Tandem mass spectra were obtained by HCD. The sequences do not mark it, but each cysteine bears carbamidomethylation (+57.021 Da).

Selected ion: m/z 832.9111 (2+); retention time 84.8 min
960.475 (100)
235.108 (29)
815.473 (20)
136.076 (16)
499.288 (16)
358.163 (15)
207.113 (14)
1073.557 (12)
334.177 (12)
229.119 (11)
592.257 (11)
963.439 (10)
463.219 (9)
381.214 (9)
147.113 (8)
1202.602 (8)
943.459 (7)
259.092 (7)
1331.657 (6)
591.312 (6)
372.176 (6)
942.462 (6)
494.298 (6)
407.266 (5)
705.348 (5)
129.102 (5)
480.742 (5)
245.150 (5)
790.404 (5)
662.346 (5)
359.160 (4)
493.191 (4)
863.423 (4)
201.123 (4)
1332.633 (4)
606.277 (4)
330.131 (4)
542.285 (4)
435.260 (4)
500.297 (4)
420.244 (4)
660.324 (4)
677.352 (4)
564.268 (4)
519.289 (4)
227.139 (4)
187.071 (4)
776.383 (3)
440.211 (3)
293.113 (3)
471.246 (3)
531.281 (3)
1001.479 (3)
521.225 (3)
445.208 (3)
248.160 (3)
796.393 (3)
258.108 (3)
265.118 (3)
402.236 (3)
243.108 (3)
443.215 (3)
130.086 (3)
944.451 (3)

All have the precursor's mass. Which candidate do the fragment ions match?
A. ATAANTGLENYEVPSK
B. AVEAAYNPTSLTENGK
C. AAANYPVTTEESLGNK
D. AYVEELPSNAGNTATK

D, sequence AYVEELPSNAGNTATK.

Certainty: 0.99
Explained peaks:
129.102	y1-H2O+
130.086	y1-NH3+
136.076	Imm-Y
147.113	y1+
201.123	internal VE-CO
207.113	a2+
229.119	internal VE
235.108	b2+
243.108	internal NAG
248.160	y2+
259.092	internal EE
334.177	b3+
358.163	internal VEE
372.176	internal EEL
402.236	y4-H2O+
420.244	y4+
445.208	b4-H2O+
463.219	b4+
471.246	internal VEEL
480.742	y10++
521.225	internal YVEE
564.268	a5+
591.312	y6+
592.257	b5+
662.346	y7+
677.352	a6+
705.348	b6+
776.383	y8+
863.423	y9+
942.462	y10-H2O+
943.459	y10-NH3+
960.475	y10+
1073.557	y11+
1202.602	y12+
1331.657	y13+